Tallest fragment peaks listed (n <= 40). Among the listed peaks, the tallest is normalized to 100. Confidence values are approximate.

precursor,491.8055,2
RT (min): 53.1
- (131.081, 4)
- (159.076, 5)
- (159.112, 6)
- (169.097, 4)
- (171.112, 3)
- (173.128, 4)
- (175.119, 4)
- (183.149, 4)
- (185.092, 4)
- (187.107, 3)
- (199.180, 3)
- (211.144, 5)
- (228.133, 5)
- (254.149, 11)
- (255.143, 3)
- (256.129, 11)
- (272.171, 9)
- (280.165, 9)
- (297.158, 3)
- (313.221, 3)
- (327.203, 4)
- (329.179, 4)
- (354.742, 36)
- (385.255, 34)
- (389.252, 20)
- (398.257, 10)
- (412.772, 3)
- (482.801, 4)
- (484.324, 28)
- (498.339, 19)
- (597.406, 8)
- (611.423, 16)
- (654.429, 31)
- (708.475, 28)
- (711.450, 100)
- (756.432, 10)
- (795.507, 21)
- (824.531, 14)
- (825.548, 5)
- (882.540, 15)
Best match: ASIGGLVLPR (99%)
Formula: C44H79N13O12 | Calculated monoisotopic mass: 981.5971 Da | Matched intensity: 36% | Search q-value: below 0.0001 | From protein: Acyl-CoA dehydrogenase (acdA2, A0A0D8FYM8) | Residues: 232-241 | Protein's organism: Ferrimicrobium acidiphilum | Measured neutral mass: 981.596 Da
Matched peaks:
131.081 a2
159.076 b2
171.112 int IG
175.119 y1
183.149 int LP-CO
211.144 int LP
228.133 int IGG
254.149 b3-H2O
255.143 y2-NH3
272.171 y2
327.203 int GGLV
329.179 b4
385.255 y3
412.772 y8^2
482.801 p-H2O^2
484.324 y4
597.406 y5
654.429 y6
824.531 y8
Probable second peptide in the scan: VSSPLLPLR, 2+, precursor 491.31. Ions: b2 187.107, y4 498.339, y5 611.423, y6 708.475, y7 795.507, y8 882.540

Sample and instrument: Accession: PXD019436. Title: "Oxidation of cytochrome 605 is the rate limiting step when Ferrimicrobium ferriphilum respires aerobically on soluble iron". The sample analysed here came from Ferrimicrobium acidiphilum DSM 19497. Sample conditions: strain: DSM 19497; material: cells. The proteins underwent trypsin digestion. Data were collected with HCD fragmentation on Orbitrap Fusion.